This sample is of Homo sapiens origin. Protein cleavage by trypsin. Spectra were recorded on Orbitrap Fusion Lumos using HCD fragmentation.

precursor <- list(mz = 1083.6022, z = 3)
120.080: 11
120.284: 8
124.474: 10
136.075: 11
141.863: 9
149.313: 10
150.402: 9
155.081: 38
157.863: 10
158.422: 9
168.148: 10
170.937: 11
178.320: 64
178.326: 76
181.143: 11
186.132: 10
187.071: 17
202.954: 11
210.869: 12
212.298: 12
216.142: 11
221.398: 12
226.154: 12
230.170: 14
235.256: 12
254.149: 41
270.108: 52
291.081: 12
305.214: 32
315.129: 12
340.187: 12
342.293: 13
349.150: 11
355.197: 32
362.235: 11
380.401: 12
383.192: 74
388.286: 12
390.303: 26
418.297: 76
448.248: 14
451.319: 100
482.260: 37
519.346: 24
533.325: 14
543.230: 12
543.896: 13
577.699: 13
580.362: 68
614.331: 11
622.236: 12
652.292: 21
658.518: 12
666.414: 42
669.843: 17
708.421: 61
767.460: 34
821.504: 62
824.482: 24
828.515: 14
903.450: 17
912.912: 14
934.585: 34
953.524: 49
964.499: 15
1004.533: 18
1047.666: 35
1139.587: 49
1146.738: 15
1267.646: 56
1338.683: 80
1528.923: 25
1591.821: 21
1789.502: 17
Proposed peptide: [TMTpro]-ITFTGEADQAPGVEPGDIVLLLQEK[TMTpro] (99%)
Mods: a TMTpro tag on the N-terminus and a TMTpro tag on K25
Precursor error: +0.3 ppm
Intensity explained: 63%
Bond coverage: 18 of 24
Protein match: DnaJ homolog subfamily A member 2 (DNAJA2, O60884)
Protein positions: 231-255
Residues the ladder does not order: A7-D8, P11-V13, P15-I18
Peak labels: 120.08 (imm. F), 155.08 (int. PG), 187.07 (int. GE), 254.15 (int. PGV), 270.11 (int. PGD), 305.21 (cleaved tag), 315.13 (int. ADQ), 383.19 (int. PGVE), 390.30 (a1+), 418.30 (b1+), 451.32 (y1+), 482.26 (int. PGDIV), 519.35 (b2+), 580.36 (y2+), 666.41 (b3+), 708.42 (y3+), 767.46 (b4+), 821.50 (y4+), 824.48 (b5+), 934.59 (y5+), 953.52 (b6+), 1047.67 (y6+), 1139.59 (b8+), 1146.74 (y7+), 1267.65 (b9+), 1338.68 (b10+), 1528.92 (y11+), 1591.82 (b13+)